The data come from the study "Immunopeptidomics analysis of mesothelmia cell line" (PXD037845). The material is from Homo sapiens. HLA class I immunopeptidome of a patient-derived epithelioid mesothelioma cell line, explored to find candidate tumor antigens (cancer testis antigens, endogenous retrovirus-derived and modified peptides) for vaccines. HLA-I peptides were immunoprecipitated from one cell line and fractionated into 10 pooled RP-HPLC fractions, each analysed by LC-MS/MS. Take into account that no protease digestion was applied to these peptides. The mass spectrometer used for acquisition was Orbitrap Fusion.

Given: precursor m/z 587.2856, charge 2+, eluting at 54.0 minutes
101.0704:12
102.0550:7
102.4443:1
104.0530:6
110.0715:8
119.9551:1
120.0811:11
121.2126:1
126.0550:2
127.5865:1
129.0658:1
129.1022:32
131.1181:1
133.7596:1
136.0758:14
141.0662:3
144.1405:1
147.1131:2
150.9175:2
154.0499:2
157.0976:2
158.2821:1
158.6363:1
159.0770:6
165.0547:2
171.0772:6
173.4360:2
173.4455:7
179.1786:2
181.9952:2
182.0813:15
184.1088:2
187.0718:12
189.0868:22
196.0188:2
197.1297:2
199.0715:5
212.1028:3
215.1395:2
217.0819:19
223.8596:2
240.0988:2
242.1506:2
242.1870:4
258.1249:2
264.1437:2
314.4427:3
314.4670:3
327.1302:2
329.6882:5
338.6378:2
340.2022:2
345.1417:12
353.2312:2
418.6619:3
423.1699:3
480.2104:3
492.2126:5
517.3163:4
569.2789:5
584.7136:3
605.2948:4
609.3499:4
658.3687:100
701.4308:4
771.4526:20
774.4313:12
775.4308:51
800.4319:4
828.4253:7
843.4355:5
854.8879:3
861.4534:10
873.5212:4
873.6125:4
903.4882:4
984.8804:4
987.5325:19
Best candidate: SEQFLKQMY
Estimated confidence: 99%
Other candidates: none found
Modified residues: none | Intensity explained: 29% | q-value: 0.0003 | Protein's organism: Homo sapiens
Fragment assignments:
182.0813 y1
569.2789 y4
217.0819 b2
345.1417 b3
492.2126 b4
605.2948 b5
861.4534 b7
423.1699 y3-H2O
199.0715 b2-H2O
327.1302 b3-H2O
843.4355 b7-H2O
189.0868 a2
517.3163 internal QFLK
101.0704 imm(Q)
102.0550 imm(E)
104.0530 imm(M)
120.0811 imm(F)
136.0758 imm(Y)